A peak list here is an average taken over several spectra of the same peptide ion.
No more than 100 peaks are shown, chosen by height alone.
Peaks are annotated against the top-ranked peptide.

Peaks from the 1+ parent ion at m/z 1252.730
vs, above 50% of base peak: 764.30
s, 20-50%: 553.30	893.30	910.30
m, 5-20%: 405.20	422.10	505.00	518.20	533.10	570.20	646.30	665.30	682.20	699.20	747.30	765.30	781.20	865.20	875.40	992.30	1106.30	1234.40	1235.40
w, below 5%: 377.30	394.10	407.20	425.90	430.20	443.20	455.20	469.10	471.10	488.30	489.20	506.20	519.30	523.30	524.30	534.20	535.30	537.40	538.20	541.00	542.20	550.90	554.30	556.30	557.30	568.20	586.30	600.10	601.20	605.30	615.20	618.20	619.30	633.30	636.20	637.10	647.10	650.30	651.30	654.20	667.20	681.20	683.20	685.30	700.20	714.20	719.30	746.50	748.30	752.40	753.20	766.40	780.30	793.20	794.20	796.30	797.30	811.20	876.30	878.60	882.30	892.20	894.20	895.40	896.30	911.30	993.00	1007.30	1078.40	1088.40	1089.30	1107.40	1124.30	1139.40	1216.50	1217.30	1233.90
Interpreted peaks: 553.30 = y5+; 554.30 = y5+ isotope; 747.30 = y7-NH3+; 748.30 = y7-NH3+ isotope; 764.30 = y7+; 765.30 = y7+ isotope; 875.40 = y8-H2O+; 876.30 = y8-H2O+ isotope; 893.30 = y8+; 894.20 = y8+ isotope; 910.30 = b8+; 911.30 = b8+ isotope; 992.30 = y9+; 1106.30 = b10+; 1107.40 = b10+ isotope; 1234.40 = p-H2O+
Best hit: LFVEPNPIPVK (confidence 99%)
Formula: C61H97N13O15 | Share of listed intensity explained: 48% | Protein match: 4-hydroxy-tetrahydrodipicolinate synthase (dapA, P0A6L2) | Residues: 243-253 | Protein's organism: Escherichia coli

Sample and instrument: Species sampled: Escherichia coli. Which fragmentation method? CID. Fragment tolerance: 0.5 m/z.